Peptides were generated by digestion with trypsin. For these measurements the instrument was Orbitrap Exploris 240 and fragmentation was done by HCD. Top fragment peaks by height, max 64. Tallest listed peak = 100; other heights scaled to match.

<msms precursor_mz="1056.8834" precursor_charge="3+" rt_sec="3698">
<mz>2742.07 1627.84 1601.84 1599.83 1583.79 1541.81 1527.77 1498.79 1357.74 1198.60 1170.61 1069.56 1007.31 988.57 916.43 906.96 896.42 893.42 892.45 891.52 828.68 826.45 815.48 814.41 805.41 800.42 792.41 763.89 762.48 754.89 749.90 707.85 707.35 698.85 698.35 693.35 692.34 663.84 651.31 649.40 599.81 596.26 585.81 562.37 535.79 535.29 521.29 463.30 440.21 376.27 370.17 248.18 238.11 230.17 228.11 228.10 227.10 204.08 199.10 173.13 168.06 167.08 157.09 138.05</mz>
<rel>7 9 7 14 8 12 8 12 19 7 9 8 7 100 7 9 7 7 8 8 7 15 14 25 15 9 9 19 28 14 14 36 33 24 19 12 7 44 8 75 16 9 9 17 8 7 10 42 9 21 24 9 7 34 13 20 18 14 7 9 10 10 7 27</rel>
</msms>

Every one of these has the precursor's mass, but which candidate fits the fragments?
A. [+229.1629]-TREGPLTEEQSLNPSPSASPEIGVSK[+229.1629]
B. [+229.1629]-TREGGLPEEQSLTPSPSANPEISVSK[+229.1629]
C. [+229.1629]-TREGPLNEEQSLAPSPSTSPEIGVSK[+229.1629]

Candidate B.

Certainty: 99%
Fragment matches: internal TP at 199.10, internal PE at 227.10, intact tag at 230.17, internal PSAN at 370.17, y1 at 376.27, internal PSPSA at 440.21, y2 at 463.30, b8++ at 535.29, b8++ M+1 at 535.79, y3 at 562.37, internal PSANPE at 596.26, b9++ at 599.81, y4 at 649.40, b10++ at 663.84, b11-H2O++ at 698.35, b11-H2O++ M+1 at 698.85, b11++ at 707.35, b11++ M+1 at 707.85, b12-H2O++ at 754.89, y5 at 762.48, b12++ at 763.89, b13-H2O++ at 805.41, b13++ at 814.41, b6-NH3 at 826.45, y6 at 891.52, y7 at 988.57, b8 at 1069.56, a9 at 1170.61, b9 at 1198.60, y11 at 1357.74, y13 at 1541.81, a13 at 1599.83, b13 at 1627.84